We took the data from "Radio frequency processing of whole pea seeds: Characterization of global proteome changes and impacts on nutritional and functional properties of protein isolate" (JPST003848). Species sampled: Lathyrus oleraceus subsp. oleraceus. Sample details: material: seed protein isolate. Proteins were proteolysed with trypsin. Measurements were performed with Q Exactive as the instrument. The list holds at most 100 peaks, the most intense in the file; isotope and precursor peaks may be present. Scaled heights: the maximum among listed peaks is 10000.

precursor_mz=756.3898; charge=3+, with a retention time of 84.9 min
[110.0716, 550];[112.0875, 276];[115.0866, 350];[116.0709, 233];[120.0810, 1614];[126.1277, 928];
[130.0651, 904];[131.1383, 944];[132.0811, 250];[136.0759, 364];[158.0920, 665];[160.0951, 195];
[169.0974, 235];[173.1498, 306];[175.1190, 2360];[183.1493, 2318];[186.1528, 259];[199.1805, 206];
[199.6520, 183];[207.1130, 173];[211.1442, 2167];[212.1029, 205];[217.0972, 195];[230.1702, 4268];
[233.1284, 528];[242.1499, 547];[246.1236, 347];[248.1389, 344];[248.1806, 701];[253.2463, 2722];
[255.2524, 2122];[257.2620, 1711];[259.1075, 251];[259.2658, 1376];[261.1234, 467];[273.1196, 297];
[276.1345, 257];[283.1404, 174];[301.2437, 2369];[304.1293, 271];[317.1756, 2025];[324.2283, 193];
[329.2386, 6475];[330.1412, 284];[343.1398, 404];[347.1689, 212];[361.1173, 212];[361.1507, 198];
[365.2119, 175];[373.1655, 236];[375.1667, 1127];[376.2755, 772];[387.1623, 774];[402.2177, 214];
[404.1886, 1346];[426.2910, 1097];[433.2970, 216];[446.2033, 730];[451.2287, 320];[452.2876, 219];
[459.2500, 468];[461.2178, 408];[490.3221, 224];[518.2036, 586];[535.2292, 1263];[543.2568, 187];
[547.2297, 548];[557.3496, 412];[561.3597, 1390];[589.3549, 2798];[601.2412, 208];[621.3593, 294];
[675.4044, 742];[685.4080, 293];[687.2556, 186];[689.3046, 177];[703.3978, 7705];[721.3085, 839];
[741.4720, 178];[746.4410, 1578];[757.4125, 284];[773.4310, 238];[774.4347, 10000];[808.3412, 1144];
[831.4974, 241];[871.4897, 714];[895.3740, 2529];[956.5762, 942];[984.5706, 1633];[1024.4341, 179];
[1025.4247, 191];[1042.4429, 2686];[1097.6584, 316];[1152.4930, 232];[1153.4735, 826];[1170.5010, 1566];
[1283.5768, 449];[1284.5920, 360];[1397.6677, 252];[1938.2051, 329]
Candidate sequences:
  (+229.16)-VPYNAPLIQFSSWMGGDR: 99%
Modified residues: a TMT 6/10/11-plex tag on the N-terminus
Formula: C101[13C]4H156N25[15N]O28S
Calculated mass: 2266.1408 Da
Precursor error: +3.0 ppm
Bond coverage: 16 of 17
Observed mass: 2266.148 Da
Order not fixed by the main ion series: G16-D17
Fragment ions: 175.1190 is y1 | 347.1689 is y3 | 404.1886 is y4 | 535.2292 is y5 | 721.3085 is y6 | 808.3412 is y7 | 895.3740 is y8 | 1042.4429 is y9 | 1170.5010 is y10 | 1283.5768 is y11 | 329.2386 is b1 | 426.2910 is b2 | 589.3549 is b3 | 703.3978 is b4 | 774.4347 is b5 | 871.4897 is b6 | 984.5706 is b7 | 1097.6584 is b8 | 158.0920 is y1-NH3 | 273.1196 is y2-NH3 | 330.1412 is y3-NH3 | 387.1623 is y4-NH3 | 518.2036 is y5-NH3 | 1024.4341 is y9-H2O | 1152.4930 is y10-H2O | 1153.4735 is y10-NH3 | 301.2437 is a1 | 561.3597 is a3 | 675.4044 is a4 | 746.4410 is a5 | 956.5762 is a7 | 169.0974 is internal AP | 183.1493 is internal PL-CO | 211.1442 is internal PL | 233.1284 is internal PY-CO | 242.1499 is internal IQ | 248.1389 is internal QF-CO | 261.1234 is internal PY | 276.1345 is internal QF | 283.1404 is internal NAP | 324.2283 is internal PLI | 343.1398 is internal SSW-H2O | 361.1173 is internal MGGD | 361.1507 is internal SSW | 375.1667 is internal PYN | 446.2033 is internal PYNA | 452.2876 is internal PLIQ | 543.2568 is internal PYNAP | 112.0875 is R-NH3 immonium | 120.0810 is F immonium | 136.0759 is Y immonium | 230.1702 is cleaved tag | 126.1277 is reporter ion | 131.1383 is reporter ion